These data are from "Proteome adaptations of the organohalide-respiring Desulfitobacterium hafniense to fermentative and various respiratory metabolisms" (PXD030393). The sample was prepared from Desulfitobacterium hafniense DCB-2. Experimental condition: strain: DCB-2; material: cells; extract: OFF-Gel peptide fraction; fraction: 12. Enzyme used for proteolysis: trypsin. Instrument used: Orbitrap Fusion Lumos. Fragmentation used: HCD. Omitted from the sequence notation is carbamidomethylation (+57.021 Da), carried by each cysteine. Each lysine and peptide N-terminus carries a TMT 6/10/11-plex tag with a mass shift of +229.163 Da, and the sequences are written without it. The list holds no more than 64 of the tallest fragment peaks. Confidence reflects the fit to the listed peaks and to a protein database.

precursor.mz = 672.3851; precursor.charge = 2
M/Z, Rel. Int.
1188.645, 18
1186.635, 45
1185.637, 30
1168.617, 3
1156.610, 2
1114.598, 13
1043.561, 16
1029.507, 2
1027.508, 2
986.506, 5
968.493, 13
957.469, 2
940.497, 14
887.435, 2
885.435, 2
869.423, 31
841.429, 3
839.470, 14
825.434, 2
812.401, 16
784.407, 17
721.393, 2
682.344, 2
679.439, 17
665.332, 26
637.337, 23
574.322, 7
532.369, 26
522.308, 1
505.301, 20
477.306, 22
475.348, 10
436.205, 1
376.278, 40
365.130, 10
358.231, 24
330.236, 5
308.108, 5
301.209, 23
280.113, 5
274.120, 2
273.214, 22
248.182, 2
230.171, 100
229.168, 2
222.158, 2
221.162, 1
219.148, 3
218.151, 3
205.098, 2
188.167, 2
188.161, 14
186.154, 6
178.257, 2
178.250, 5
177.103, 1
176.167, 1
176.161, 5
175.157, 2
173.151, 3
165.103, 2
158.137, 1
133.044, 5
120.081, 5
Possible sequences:
1. AGFCFGVK, 99%
Modified residues: only the fixed ones; Formula: C57[13C]8H100N12[15N]2O14S; Monoisotopic mass: 1342.7473 Da; Bond coverage: 7 of 7; Protein match: 4-hydroxy-3-methylbut-2-enyl diphosphate reductase (ispH, B8G2Q3); Position in protein: 9-16; Neutral mass: 1342.756 Da
Annotation:
120.081 F immonium
133.044 C(cam) immonium
177.103 int(GF-CO)
205.098 int(GF)
230.171 tag ion
273.214 a1
280.113 int(FC-CO)
301.209 b1
308.108 int(FC)
330.236 a2
358.231 b2
365.130 int(GFC)
376.278 y1
475.348 y2
477.306 a3
505.301 b3
532.369 y3
637.337 a4
665.332 b4
679.439 y4
784.407 a5
812.401 b5
839.470 y5
841.429 a6
869.423 b6
940.497 a7
968.493 b7
1043.561 y7